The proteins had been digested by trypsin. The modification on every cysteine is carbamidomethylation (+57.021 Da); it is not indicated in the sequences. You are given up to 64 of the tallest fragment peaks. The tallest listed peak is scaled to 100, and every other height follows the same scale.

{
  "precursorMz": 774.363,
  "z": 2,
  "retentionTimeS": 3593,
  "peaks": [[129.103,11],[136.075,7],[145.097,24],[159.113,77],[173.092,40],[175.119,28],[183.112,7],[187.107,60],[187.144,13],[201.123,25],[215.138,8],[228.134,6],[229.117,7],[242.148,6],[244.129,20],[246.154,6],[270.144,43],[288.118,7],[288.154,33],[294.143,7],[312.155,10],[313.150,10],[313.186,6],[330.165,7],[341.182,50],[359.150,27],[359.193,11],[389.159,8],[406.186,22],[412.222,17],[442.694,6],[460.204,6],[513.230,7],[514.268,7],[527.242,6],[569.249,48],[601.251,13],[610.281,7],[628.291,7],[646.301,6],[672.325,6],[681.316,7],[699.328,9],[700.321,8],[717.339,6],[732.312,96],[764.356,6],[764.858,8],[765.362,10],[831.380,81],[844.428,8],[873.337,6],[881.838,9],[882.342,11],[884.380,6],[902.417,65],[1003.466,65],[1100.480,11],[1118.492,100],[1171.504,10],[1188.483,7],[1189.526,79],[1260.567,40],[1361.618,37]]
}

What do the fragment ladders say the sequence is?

The precursor, m/z 774.363 with charge state 2+, has neutral mass 1546.711 Da.

y series, read from the C-terminus, starting from water plus a proton (19.018):
y1 175.119: +156.101 = R
y2 246.154: +71.035 = A
y3 406.186: +160.032 = C(+57.02)
y4 569.249: +163.063 = Y
y5 732.312: +163.063 = Y
y6 831.380: +99.068 = V
y7 902.417: +71.037 = A
y8 1003.466: +101.049 = T
y9 1118.492: +115.026 = D
y10 1189.526: +71.034 = A
y11 1260.567: +71.041 = A
y12 1361.618: +101.051 = T
From the last y ion up to MH+: 186.10 = a gap consistent with S + V

b series read N-terminus first; origin at a proton (1.007):
b2 187.107: +186.100 = a gap consistent with S + V
b3 288.154: +101.047 = T
b4 359.193: +71.039 = A
b(n) 646.301: +287.108 = a gap consistent with T + W
b(n) 717.339: +71.038 = A

Combined: {186.100}TAADTAVYYCAR. These steps give only the mass of each gap.

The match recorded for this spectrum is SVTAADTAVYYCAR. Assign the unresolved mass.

- SV: calculated 186.100, observed 186.100
Peptide mass: 1546.709 Da (calculated).

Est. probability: 99%
Peak assignments: y1 +R at 175.119, y2 +A at 246.154, y3 +C at 406.186, y4 +Y at 569.249, y5 +Y at 732.312, y6 +V at 831.380, y7 +A at 902.417, y8 +T at 1003.466, y9 +D at 1118.492, y10 +A at 1189.526, y11 +A at 1260.567, y12 +T at 1361.618, y12++ at 681.316, b2 +SV at 187.107, b3 +T at 288.154, b4 +A at 359.193, b7 +ADT at 646.301, b8 +A at 717.339, y3-NH3 at 389.159, y9-H2O at 1100.480, b3-H2O at 270.144, b4-H2O at 341.182, b5-H2O at 412.222, b6-H2O at 527.242, b7-H2O at 628.291, b8-H2O at 699.328, a2 at 159.113, p-H2O++ at 765.362, internal TA-CO at 145.097, internal TA at 173.092, internal VT-H2O at 183.112, internal VT at 201.123, internal TAA at 244.129, internal ADT at 288.118, immonium Y at 136.075